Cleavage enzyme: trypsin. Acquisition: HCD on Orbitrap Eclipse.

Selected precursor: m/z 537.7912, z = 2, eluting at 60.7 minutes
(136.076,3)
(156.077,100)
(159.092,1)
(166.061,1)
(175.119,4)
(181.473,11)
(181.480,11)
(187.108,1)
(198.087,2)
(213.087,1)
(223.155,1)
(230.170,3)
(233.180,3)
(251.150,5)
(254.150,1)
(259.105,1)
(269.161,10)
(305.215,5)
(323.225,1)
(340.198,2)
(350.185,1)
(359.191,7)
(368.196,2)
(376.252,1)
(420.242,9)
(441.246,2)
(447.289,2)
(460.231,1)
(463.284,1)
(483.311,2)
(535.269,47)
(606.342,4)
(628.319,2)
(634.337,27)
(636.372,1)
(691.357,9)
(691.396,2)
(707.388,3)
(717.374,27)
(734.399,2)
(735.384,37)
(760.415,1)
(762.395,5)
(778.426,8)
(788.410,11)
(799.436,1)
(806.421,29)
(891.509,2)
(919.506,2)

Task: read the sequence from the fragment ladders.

Precursor m/z = 537.7912, charge = 2+, neutral mass = 1073.568 Da.

Here is the y series, read from the C-terminus and starting from water plus a proton (19.018):
y1 156.077: +137.059 = H
y2 269.161: +113.084 = L/I
y3 340.198: +71.037 = A
y4 441.246: +101.048 = T
Step from the last y ion to MH+: 633.33 = an open gap

Beginning at a proton (1.007), read the b ions from the N-terminus:
b1 420.242: +419.235 = D with the terminal +304.21
b2 535.269: +115.027 = D
b3 634.337: +99.068 = V
b4 735.384: +101.047 = T
b5 806.421: +71.037 = A
b6 919.506: +113.085 = L/I
Going from the last b ion to the whole peptide (MH+ minus water): 137.06 = H

Calculated mass 1073.568 Da; matched peptide (+304.21)-DDVTALH. The ladders do not distinguish L from I.

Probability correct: 99%
Fragment ions: y1 = 156.077, b2 = 535.269, b4 = 735.384, b5 = 806.421, b4-18 = 717.374, b3 = 634.337, b5-18 = 788.410, y2 = 269.161, b1 = 420.242, a5 = 778.426, y2-18 = 251.150, tag ion = 305.215, a3 = 606.342, a4 = 707.388, y3 = 340.198, b6 = 919.506, a6 = 891.509, y4 = 441.246